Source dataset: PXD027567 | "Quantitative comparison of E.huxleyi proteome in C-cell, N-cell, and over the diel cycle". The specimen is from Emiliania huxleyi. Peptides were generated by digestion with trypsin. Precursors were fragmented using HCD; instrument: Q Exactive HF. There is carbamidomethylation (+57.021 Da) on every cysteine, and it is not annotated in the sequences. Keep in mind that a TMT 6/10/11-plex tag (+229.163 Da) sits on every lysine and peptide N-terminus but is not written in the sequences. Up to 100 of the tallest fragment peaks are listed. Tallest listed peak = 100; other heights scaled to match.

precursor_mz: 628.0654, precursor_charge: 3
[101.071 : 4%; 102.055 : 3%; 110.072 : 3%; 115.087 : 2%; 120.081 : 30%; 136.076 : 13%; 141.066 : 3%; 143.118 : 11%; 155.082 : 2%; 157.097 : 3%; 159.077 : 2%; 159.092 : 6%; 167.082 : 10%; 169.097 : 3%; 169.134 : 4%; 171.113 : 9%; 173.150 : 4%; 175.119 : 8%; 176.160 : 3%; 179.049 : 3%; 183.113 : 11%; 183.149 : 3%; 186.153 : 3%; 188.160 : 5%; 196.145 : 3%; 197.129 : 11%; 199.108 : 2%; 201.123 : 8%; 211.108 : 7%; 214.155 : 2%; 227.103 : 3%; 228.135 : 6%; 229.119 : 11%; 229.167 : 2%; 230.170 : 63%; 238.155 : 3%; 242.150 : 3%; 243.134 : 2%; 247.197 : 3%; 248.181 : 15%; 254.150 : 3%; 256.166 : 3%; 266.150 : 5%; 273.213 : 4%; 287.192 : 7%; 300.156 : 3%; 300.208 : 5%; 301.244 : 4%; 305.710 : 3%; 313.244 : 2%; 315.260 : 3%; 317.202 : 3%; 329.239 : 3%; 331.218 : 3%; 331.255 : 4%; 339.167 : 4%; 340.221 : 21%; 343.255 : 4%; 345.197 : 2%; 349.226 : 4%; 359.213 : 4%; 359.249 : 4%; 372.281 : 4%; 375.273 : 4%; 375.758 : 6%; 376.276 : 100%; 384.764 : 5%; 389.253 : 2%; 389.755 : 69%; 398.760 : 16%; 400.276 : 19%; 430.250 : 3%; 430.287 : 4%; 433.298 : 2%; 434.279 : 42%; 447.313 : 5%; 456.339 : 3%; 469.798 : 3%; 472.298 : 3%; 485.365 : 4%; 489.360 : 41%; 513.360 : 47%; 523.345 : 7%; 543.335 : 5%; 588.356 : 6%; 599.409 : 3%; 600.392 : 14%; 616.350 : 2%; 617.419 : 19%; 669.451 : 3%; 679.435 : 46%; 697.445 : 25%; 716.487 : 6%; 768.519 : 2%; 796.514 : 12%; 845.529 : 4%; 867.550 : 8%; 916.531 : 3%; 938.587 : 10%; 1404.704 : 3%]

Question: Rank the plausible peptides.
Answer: GLLPSVAAVEVQLK (prob. 99%)

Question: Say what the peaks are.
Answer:
101.071,Imm-Q
102.055,Imm-E
230.170,intact tag
242.150,int(VAA)
287.192,b1
300.156,int(AVE)
359.249,y1-NH3
372.281,a2
376.276,y1
400.276,b2
485.365,a3
489.360,y2
513.360,b3
599.409,y3-H2O
600.392,y3-NH3
617.419,y3
669.451,a5
679.435,b5-H2O
697.445,b5
716.487,y4
768.519,a6
796.514,b6
845.529,y5
867.550,b7
938.587,b8

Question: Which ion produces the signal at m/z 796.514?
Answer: At m/z 796.514 the ion is b6, which denotes the first 6 residues (GLLPSV), charge 1+.

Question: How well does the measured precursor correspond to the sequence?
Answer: The m/z calculates to 628.0641, so the error is +2.1 ppm.

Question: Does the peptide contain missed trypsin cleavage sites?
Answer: No missed cleavages.

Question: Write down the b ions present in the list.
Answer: b1, b2, b3, b5, b6, b7 and b8.